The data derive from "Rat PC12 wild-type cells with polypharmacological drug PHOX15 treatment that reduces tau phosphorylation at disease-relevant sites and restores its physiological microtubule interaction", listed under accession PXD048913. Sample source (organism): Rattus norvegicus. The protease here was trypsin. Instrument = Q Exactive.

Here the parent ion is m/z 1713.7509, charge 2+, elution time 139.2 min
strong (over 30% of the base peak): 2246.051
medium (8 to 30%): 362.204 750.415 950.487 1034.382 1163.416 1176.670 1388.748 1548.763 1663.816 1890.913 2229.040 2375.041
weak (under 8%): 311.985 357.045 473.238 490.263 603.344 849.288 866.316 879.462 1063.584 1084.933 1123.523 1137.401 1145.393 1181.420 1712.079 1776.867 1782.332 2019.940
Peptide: GFSDEDNTWEPEENLDC[+57.0215]PDLIAEFLQSQK (99%)
Mods: carbamidomethylation on C17
Chemical formula: C148H216N36O56S
Precursor mass error: -0.3 ppm
Matched intensity: 89%
Bonds covered: 16 of 28
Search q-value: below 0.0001
Residues the ladder does not order: G1-T8, W9-E10, P11-E12, P18-D19, S27-K29
Ion assignments:
362.204 y3+
473.238 y4-NH3+
490.263 y4+
603.344 y5+
750.415 y6+
849.288 b8-NH3+
866.316 b8+
879.462 y7+
950.487 y8+
1034.382 b9-H2O+
1063.584 y9+
1123.523 y19++
1163.416 b10-H2O+
1176.670 y10+
1181.420 b10+
1388.748 y12+
1548.763 y13+
1663.816 y14+
1776.867 y15+
1890.913 y16+
2019.940 y17+
2229.040 y19-NH3+
2246.051 y19+